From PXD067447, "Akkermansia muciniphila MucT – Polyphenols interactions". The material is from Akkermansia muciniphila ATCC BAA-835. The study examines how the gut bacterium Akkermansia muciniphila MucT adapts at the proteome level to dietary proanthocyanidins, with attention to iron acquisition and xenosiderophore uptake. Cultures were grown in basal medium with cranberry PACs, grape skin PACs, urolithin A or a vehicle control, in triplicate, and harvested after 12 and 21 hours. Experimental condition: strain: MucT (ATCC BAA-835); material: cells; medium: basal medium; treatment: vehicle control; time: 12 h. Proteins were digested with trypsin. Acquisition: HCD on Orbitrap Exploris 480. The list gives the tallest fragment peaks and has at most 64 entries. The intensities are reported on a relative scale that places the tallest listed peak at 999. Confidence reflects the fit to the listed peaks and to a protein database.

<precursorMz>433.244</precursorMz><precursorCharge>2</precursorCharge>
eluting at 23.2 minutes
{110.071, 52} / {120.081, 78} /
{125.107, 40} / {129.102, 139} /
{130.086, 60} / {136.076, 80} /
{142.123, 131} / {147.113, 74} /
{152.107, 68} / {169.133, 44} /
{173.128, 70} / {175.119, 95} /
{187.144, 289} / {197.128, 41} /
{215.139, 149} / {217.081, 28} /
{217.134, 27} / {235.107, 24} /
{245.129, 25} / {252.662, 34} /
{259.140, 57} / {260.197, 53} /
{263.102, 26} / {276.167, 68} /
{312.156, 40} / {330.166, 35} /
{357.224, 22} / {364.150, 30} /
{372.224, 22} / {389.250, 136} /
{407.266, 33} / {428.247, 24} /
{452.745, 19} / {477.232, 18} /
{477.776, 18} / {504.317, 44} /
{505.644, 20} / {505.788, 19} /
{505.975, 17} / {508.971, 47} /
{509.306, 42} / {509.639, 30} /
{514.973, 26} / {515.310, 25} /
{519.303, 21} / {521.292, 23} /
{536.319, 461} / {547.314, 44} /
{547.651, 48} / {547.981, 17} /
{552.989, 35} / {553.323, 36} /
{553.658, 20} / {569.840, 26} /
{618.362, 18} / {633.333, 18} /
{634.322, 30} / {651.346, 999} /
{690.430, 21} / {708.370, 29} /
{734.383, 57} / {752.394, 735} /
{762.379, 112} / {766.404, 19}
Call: LTDFITR
Match probability: 0.99
Other contenders: nothing close
Mods: none
Chemical formula: C39H64N10O12
Theoretical neutral mass: 864.4705 Da
Explained intensity: 66%
Bond coverage: 6 of 6
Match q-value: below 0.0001
Protein's organism: Akkermansia muciniphila
Precursor neutral mass: 864.473 Da
Annotated peaks:
120.08 → imm. F
175.12 → y1
187.14 → a2
197.13 → b2-H2O
215.14 → b2
217.08 → int. TD
235.11 → int. DF-CO
259.14 → y2-NH3
263.10 → int. DF
276.17 → y2
312.16 → b3-H2O
330.17 → b3
364.15 → int. TDF
372.22 → y3-NH3
389.25 → y3
477.23 → b4
536.32 → y4
633.33 → y5-H2O
634.32 → y5-NH3
651.35 → y5
734.38 → y6-H2O
752.39 → y6